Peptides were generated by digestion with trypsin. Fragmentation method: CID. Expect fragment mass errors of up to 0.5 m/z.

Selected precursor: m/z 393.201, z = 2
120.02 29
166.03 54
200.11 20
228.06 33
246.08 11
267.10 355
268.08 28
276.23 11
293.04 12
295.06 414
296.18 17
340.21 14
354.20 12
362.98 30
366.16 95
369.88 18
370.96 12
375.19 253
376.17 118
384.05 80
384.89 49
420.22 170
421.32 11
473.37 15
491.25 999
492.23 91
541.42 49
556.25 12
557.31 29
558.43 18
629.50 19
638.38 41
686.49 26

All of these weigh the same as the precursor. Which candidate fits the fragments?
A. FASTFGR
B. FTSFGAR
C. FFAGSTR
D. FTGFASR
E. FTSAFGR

Answer: C
Matched b and y ion counts: 1 for A, 2 for B, 8 for C, 1 for D and 1 for E.

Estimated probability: 0.99
Identified fragments: 491.25 (y5), 295.06 (b2), 267.10 (a2), 420.22 (y4), 366.16 (b3), 384.05 (parent-H2O++), 638.38 (y6), 421.32 (y4 iso1)